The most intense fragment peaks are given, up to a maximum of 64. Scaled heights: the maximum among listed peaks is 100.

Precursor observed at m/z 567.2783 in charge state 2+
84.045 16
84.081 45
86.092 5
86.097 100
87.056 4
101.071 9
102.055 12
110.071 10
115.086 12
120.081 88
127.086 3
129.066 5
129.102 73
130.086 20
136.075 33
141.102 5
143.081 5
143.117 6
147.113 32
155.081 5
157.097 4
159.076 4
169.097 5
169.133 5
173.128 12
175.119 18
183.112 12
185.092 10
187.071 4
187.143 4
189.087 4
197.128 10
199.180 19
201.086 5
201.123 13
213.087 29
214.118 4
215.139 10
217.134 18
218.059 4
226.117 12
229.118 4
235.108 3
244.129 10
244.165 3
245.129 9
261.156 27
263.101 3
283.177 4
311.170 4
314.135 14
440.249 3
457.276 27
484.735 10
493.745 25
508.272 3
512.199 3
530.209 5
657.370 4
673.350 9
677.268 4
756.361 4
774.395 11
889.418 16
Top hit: FPDTSEPVNK (confident)
Theoretical neutral mass: 1132.5401 Da; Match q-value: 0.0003; Measured neutral mass: 1132.542 Da
Assignments: 147.113: y1 | 261.156: y2 | 457.276: y4 | 673.350: y6 | 774.395: y7 | 889.418: y8 | 493.745: y9++ | 245.129: b2 | 677.268: b6 | 129.102: y1-H2O | 130.086: y1-NH3 | 244.129: y2-NH3 | 440.249: y4-NH3 | 484.735: y9-H2O++ | 217.134: a2 | 311.170: internal PVN | 314.135: internal PDT | 530.209: internal PDTSE | 84.045: imm E-H2O | 84.081: imm K-NH3 | 87.056: imm N | 102.055: imm E | 120.081: imm F

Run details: This one is from Phaeocystis antarctica. Protein cleavage by trypsin. The instrument in this experiment was Q Exactive.